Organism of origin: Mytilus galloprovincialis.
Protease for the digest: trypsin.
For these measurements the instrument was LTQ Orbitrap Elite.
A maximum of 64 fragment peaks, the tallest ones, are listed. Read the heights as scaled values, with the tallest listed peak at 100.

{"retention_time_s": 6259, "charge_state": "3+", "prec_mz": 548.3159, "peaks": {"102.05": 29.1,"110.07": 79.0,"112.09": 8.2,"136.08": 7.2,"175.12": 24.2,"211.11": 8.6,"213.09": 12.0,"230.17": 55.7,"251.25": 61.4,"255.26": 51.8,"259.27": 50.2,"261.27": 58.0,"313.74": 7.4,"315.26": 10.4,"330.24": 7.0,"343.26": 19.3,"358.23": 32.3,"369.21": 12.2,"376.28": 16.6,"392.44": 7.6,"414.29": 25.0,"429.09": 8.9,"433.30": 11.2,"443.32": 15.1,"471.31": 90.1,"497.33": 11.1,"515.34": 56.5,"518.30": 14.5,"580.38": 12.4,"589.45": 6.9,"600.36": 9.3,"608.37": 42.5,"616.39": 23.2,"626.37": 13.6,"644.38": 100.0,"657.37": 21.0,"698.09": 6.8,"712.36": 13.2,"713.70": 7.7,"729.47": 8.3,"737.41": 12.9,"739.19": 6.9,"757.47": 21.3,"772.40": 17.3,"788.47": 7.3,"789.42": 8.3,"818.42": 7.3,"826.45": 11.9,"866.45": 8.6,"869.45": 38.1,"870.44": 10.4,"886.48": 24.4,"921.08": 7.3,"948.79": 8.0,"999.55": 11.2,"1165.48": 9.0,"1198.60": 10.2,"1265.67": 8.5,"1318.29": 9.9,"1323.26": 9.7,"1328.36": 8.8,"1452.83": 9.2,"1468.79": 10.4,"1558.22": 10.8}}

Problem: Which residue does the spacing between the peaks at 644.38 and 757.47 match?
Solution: They sit 113.09 apart, and that matches leucine or isoleucine (L/I) (residue mass 113.08).

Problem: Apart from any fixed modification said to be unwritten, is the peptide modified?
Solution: Yes; a TMT 6/10/11-plex tag on the N-terminus.

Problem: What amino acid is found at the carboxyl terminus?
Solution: Arginine, symbol R.

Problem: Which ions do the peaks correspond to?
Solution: 644.38 b4, 515.34 b3, 230.17 whole tag, 869.45 y7-NH3, 102.05 imm. E, 414.29 b2, 886.48 y7, 175.12 y1, 616.39 a4, 757.47 b5, 657.37 y5-NH3, 343.26 b1, 772.40 y6-NH3, 626.37 b4-H2O, 712.36 int PDTELR, 999.55 y8, 497.33 b3-H2O, 315.26 a1, 789.42 y6, 729.47 a5, 112.09 imm. R-NH3

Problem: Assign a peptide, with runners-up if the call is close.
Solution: (+229.16)-LATELPDTELRR
How sure: 99%